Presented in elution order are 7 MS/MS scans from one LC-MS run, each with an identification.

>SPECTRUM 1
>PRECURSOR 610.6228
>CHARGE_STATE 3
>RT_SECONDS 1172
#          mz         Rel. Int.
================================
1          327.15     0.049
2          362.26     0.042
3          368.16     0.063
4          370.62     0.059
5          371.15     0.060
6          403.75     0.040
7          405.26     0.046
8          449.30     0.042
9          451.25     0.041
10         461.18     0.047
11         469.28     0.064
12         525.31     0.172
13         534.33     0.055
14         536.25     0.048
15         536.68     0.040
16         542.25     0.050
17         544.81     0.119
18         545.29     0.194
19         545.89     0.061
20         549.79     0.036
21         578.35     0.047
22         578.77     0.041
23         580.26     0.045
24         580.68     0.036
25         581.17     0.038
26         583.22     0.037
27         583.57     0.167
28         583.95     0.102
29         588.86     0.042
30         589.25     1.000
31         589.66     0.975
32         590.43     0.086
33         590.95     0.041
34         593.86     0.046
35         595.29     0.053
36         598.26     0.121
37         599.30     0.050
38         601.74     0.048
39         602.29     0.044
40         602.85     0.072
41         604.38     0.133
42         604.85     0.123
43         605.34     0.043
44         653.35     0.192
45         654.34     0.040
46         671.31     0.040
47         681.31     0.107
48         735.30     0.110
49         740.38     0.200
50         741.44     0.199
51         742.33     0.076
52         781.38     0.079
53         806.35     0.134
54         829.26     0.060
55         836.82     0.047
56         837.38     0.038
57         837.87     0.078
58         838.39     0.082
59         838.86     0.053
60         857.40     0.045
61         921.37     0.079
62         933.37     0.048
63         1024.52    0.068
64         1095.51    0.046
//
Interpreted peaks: 362.26 [b1+], 403.75 [y6++], 451.25 [y3-H2O+], 461.18 [y7++], 469.28 [y3+], 525.31 [b2+], 589.25 [y9++], 598.26 [y4+], 599.30 [y4+ M+1], 604.85 [precursor-H2O+++], 653.35 [b3+ or y10++], 681.31 [b9++], 735.30 [y5+], 781.38 [b4+], 806.35 [y6+], 921.37 [y7+], 1024.52 [b6+], 1095.51 [b7+]
Candidate peptides: {"(tmtpro)-GYQQQDAHEFM(ox)R": "99%"}
Theoretical neutral mass: 1828.8487 Da | Precursor error: -1.2 ppm | Protein match: Ubiquitin carboxyl-terminal hydrolase 3 (USP3, Q9Y6I4)

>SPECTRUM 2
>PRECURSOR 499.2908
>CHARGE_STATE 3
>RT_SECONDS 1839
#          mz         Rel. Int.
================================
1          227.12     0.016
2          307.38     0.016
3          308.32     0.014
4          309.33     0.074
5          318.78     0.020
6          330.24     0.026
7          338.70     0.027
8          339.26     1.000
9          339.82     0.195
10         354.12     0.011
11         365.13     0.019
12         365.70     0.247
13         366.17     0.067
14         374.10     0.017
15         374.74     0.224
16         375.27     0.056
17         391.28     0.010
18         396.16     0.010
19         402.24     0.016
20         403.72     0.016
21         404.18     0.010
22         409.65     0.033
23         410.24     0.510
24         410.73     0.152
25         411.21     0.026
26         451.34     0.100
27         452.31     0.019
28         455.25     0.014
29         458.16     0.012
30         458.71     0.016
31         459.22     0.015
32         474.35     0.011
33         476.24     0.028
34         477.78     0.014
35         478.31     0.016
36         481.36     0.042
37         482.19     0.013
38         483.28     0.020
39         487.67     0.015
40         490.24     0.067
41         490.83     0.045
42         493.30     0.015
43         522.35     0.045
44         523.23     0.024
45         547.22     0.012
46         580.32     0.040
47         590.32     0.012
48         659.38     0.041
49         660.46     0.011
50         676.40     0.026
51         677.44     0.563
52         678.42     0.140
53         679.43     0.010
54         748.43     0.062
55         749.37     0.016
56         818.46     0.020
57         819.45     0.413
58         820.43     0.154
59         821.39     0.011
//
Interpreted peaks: 339.26 [b4++], 365.70 [b5-H2O++ or y4-H2O++], 374.74 [y4++ or b5++], 410.24 [y5++ or b6++], 451.34 [y1+], 452.31 [y1+ M+1], 580.32 [y2+], 677.44 [y3+], 678.42 [y3+ M+1], 819.45 [y5+ or b6+]
Candidate peptides: {"(tmtpro)-DVASAAPEK(tmtpro)": "99%"}
Theoretical neutral mass: 1494.8539 Da | Precursor error: -2.2 ppm | Protein match: Polymerase delta-interacting protein 2 (POLDIP2, Q9Y2S7)

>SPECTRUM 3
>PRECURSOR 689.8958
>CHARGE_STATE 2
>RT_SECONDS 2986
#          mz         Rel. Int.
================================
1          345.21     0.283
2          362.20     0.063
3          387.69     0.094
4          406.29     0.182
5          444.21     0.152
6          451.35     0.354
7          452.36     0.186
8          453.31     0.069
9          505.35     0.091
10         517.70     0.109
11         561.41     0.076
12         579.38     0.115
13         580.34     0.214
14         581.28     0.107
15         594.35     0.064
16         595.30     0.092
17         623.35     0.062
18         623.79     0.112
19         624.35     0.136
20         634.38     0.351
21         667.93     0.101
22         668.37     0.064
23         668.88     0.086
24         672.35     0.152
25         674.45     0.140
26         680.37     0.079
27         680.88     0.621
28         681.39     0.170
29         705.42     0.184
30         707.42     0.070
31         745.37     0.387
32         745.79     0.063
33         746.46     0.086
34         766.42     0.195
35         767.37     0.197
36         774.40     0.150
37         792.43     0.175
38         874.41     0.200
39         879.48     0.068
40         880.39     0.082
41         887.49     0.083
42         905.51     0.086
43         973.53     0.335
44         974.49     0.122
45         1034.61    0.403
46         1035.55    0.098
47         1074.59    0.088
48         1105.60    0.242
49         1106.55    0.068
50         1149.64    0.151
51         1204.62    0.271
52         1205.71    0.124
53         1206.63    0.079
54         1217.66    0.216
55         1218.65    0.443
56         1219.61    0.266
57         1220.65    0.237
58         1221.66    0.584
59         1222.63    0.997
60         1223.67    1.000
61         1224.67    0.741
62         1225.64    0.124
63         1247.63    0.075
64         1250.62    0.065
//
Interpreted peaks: 345.21 [y3+], 406.29 [b1+], 505.35 [b2+], 634.38 [b3+], 674.45 [y6+], 680.88 [precursor-H2O++], 705.42 [b4+], 745.37 [y7+], 774.40 [b5-H2O+], 792.43 [b5+], 874.41 [y8+], 887.49 [b6-H2O+], 905.51 [b6+], 973.53 [y9+], 974.49 [y9+ M+1], 1034.61 [b7+], 1035.55 [b7+ M+1], 1105.60 [b8+], 1106.55 [b8+ M+1], 1204.62 [b9+], 1205.71 [b9+ M+1]
Candidate peptides: {"(tmtpro)-TVEASLEAVR": "99%"}
Theoretical neutral mass: 1377.7788 Da | Precursor error: -1.3 ppm | Protein match: Protein Niban 3 (NIBAN3, Q86XR2)

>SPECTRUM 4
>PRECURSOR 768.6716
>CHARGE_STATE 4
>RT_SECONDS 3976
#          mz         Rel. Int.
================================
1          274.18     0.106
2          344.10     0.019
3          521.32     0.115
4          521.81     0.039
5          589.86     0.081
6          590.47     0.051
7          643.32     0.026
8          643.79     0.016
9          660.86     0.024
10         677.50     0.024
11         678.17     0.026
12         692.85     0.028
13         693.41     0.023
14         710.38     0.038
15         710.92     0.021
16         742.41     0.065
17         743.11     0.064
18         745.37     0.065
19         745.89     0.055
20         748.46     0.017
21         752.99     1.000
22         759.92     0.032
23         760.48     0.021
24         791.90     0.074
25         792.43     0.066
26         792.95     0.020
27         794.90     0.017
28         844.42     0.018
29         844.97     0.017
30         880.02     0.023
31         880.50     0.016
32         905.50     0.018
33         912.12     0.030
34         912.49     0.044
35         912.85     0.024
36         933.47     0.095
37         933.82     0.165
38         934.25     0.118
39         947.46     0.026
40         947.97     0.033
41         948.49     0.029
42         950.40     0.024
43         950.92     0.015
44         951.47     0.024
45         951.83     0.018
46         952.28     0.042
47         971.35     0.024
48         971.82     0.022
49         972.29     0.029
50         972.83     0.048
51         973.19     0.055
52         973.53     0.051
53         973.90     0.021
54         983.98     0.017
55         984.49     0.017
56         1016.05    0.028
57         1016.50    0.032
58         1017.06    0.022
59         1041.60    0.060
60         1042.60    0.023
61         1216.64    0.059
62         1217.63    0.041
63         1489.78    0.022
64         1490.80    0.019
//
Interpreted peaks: 274.18 [y2+], 521.32 [b7++], 589.86 [y7++], 643.32 [b9++], 692.85 [b10++], 742.41 [b11++], 745.37 [y10++], 791.90 [b12++], 912.49 [b6+], 933.82 [b20+++], 947.46 [b15++], 1016.05 [y15++], 1041.60 [b7+], 1042.60 [b7+ M+1], 1489.78 [y10+], 1490.80 [y10+ M+1]
Candidate peptides: {"(tmtpro)-RPEGPAEPM(ox)VVVPVDVEK(tmtpro)EDVR": "90%"}
Theoretical neutral mass: 3070.6618 Da | Precursor error: -1.5 ppm | Protein match: Protein-tyrosine kinase 2-beta (PTK2B, Q14289)

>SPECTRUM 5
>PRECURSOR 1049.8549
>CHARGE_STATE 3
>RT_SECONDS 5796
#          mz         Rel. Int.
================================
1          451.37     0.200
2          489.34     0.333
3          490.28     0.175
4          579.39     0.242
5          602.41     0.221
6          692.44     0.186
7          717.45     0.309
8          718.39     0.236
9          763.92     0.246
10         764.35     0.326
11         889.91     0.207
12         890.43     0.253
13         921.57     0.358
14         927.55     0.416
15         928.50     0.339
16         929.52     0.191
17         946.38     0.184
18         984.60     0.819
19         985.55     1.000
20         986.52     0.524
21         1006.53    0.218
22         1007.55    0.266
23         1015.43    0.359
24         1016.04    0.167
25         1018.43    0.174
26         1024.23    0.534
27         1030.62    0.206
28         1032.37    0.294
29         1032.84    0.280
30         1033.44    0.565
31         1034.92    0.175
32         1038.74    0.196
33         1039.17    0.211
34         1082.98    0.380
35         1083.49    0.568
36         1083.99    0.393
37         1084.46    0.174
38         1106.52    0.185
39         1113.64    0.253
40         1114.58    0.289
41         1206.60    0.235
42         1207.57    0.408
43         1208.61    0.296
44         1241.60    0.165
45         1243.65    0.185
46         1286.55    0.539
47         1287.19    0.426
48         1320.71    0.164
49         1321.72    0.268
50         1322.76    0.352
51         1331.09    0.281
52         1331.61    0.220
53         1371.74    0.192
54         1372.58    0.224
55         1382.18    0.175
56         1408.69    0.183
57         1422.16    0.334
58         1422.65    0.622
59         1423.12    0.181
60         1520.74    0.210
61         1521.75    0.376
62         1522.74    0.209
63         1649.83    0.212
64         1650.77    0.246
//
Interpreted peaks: 489.34 [y4+], 602.41 [y5+], 717.45 [y6+], 764.35 [b4+], 889.91 [b13++], 927.55 [y8+], 984.60 [y9+], 1006.53 [b6+], 1018.43 [b15++], 1082.98 [b16++], 1113.64 [y10+], 1206.60 [b8+], 1241.60 [y11+], 1320.71 [b9+], 1371.74 [b22-H2O++], 1520.74 [b11+]
Candidate peptides: {"(tmtpro)-SIQMNQAENSLQEEQEGPLDLTVNR": "99%"}
Theoretical neutral mass: 3146.5475 Da | Precursor error: -1.5 ppm | Protein match: Ligand-dependent nuclear receptor corepressor-like protein (LCORL, Q8N3X6)

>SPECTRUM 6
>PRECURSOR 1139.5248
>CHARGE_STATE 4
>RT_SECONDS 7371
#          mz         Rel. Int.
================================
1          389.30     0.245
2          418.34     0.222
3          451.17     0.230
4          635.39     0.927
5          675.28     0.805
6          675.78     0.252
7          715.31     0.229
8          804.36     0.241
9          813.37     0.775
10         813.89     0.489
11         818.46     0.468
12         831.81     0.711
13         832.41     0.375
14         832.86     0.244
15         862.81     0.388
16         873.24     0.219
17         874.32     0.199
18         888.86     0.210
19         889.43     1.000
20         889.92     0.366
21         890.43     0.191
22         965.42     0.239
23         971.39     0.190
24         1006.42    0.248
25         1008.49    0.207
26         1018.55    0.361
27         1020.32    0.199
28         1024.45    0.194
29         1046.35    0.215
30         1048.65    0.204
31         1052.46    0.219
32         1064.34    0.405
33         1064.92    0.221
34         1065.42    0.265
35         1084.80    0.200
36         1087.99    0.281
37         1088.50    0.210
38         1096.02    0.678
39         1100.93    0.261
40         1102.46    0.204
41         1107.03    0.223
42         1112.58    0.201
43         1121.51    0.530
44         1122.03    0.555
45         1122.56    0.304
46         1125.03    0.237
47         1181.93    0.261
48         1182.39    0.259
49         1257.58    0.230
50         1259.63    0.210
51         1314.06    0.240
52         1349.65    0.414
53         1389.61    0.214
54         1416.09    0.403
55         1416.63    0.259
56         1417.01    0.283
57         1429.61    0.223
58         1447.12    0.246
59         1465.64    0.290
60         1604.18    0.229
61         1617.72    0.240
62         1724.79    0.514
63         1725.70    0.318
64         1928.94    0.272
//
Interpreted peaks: 418.34 [b1+], 451.17 [y1+], 635.39 [y3+], 675.28 [y9++], 813.37 [b13++], 818.46 [b5+], 831.81 [y12++], 889.43 [b6+ or y13++], 1018.55 [b7+], 1052.46 [y15++], 1087.99 [b18-H2O++], 1181.93 [y18++], 1259.63 [b10-H2O+], 1314.06 [y20++], 1349.65 [y9+], 1389.61 [b23++], 1416.09 [y22++], 1447.12 [b24++], 1465.64 [y23++], 1604.18 [b27++], 1724.79 [b14+], 1725.70 [b14+ M+1], 1928.94 [b16+]
Candidate peptides: {"(tmtpro)-LSEALAEDGSYNAVGFTYGSDYYDPSEPTEEEEPSK(tmtpro)": "90%"}
Theoretical neutral mass: 4554.0895 Da | Precursor error: -4.3 ppm | Protein match: Splicing factor, suppressor of white-apricot homolog (SFSWAP, Q12872)

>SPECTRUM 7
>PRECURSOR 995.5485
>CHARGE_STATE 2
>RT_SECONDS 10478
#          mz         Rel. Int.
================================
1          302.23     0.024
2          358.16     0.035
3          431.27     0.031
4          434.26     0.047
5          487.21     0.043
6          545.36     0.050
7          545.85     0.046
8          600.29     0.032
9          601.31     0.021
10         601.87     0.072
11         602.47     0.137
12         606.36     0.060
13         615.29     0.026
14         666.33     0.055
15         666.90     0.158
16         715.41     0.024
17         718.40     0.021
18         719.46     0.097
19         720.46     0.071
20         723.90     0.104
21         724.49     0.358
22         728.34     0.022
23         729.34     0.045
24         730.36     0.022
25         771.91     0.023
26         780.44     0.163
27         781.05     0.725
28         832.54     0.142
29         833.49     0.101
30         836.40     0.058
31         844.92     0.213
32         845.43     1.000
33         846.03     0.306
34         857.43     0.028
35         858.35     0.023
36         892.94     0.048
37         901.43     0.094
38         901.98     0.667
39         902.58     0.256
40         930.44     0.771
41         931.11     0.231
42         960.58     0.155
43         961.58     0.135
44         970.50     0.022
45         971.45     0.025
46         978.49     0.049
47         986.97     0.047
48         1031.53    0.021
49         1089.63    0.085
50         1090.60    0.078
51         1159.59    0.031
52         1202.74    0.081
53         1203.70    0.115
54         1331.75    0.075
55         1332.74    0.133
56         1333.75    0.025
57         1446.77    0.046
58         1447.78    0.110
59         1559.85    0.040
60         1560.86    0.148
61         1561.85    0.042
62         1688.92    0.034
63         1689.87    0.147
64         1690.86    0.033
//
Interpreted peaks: 302.23 [y3+], 431.27 [y4+], 434.26 [b1+], 606.36 [b3+], 719.46 [b4+], 832.54 [b5+], 901.43 [y8+], 960.58 [b6+], 1089.63 [b7+], 1202.74 [b8+], 1331.75 [b9+], 1446.77 [b10+], 1559.85 [b11+], 1688.92 [b12+]
Candidate peptides: {"(tmtpro)-ETALLQELEDLELGI": "90%"}
Theoretical neutral mass: 1989.0842 Da | Precursor error: -0.9 ppm | Protein match: Eukaryotic translation initiation factor 2A (EIF2A, Q9BY44)

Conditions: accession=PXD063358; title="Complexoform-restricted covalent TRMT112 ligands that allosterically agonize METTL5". The sample material stems from Homo sapiens. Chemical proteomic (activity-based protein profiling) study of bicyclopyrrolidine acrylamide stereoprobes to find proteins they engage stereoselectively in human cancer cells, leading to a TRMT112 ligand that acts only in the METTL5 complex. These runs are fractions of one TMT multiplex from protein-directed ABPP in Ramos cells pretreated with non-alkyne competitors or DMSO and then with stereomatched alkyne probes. The sample: strain: Ramos; material: cells; extract: streptavidin enrichment of probe-labelled proteins (protein-directed ABPP); method: TMT multiplex, MS3, Orbitrap; multiplexed conditions: DMSO or competitors FWG-1A, FWG-1B, FWG-2A, FWG-2B (50 µM, 3 h) followed by alkyne probes FWG-3A, FWG-3B, FWG-4A, FWG-4B (10 µM, 1 h); fraction: 05. Proteins were cut into peptides with trypsin. Which fragmentation method? CID. The fragment scans are low resolution (about ±0.5 m/z).